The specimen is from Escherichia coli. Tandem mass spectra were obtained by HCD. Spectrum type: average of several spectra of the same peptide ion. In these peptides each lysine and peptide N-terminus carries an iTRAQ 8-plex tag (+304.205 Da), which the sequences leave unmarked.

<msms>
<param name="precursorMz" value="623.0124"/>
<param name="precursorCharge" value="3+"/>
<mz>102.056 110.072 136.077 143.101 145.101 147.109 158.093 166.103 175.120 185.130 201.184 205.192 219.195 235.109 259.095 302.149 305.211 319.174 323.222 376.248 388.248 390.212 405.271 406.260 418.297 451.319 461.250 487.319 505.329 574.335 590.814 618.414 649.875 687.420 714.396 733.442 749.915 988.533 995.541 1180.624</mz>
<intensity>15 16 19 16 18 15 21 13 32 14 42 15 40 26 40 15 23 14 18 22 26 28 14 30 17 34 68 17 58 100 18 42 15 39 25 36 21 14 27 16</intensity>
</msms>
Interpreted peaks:
574.335  y6
461.250  y5
505.329  b2
618.414  b3
687.420  y7
733.442  b4
175.120  y1
406.260  b1
390.212  y4
995.541  b6
305.211  whole tag
158.093  y1-17
487.319  b2-18
1180.624  b8
302.149  y3-17
185.130  internal-AI
319.174  y3
Proposed peptide: TVIN[+0.9840]FDNAIIAAGSR (confidence 0.99)
Modifications: deamidation on N4
Molecular formula: C75[13C]7H135N22[15N]O26
Matched intensity: 54%
Backbone bonds with an ion: 11 of 14
From protein: Dihydrolipoyl dehydrogenase (lpdA, P0A9P0)
Residues: 134-148
Taxon: Escherichia coli
Order taken from the database: F5-D6, N7-A8, G13-S14